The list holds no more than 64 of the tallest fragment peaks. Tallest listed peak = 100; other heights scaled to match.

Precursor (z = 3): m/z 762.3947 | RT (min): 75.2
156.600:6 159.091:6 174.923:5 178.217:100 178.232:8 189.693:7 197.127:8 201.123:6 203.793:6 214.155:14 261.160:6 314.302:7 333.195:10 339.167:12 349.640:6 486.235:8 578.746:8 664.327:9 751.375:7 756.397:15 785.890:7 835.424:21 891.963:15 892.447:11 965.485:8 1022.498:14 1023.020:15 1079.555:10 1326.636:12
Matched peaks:
- y2, 333.195
- y11, 1326.636
- y13++, 835.424
- y14++, 891.963
- y15++, 965.485
- y16++, 1022.498
- b3-NH3, 339.167
- b4-NH3, 486.235
- a2, 214.155
- precursor-H2O+++, 756.397
- imm(W), 159.091
Likeliest peptide: QLNFLTK(+114.04)LNENHSGELWK - 90%
Molecular formula: C102H157N29O31; Error: +1.0 ppm; Cleavages seen: 6 of 17; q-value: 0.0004; Protein's organism: Homo sapiens; Measured neutral mass: 2284.162 Da; Residues the ladder does not order: Q1-L2, T6-K7, L8-L16, W17-K18

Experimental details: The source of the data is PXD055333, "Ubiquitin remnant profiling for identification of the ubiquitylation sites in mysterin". Sampled organism(s): Homo sapiens. The sample: strain: HEK293T; material: cells; genotype: mysterin RING finger mutant (H4014N) overexpression; extract: K-ε-GG ubiquitin remnant peptide enrichment. The peptides come from proteins digested with trypsin. The fragmentation method was HCD, and the measurements were made on Orbitrap Fusion Lumos.